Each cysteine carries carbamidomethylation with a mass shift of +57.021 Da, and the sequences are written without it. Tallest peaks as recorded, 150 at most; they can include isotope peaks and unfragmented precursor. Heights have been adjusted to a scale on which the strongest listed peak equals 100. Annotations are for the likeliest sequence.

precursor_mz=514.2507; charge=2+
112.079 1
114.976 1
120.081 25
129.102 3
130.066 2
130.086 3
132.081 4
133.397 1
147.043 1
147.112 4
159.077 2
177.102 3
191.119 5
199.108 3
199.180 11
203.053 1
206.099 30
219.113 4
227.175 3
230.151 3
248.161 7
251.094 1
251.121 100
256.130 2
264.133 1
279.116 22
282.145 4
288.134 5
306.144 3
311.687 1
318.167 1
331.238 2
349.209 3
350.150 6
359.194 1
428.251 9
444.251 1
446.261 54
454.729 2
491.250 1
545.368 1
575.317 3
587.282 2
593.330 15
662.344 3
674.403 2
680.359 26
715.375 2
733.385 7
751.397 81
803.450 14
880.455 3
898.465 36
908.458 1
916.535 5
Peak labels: nothing assigned
Leading candidate: none found
Observed mass: 1026.487 Da

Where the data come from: Species listed for the study: Homo sapiens and Mus musculus. Sample details: strain: C57BL/6; material: cerebellum; genotype: wild type; extract: whole tissue lysate (8 M urea); method: Orbitrap Exploris 480. Proteins were cut into peptides with trypsin. The data were collected using HCD fragmentation.